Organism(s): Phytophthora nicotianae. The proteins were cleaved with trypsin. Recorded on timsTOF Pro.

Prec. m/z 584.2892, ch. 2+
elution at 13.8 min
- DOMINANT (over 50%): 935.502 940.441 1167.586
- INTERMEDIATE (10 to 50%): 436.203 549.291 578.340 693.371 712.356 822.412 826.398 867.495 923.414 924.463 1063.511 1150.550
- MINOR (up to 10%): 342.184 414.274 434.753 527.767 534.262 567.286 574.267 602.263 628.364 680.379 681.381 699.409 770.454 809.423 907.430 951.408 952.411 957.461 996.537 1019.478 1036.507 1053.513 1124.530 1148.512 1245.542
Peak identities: 342.184 b3, 436.203 y4, 549.291 y5, 602.263 b5-17, 712.356 y6, 826.398 y7, 923.414 y8-17, 940.441 y8, 1036.507 y9-17, 1053.513 y9
Assignment: NINNYISSDK
Confidence: 0.99
Other contenders: none found
Calculated monoisotopic mass: 1166.5568 Da | Precursor error: +6.1 ppm | Share of listed intensity explained: 30% | Backbone bonds with an ion: 6 of 9 | Observed mass: 1166.564 Da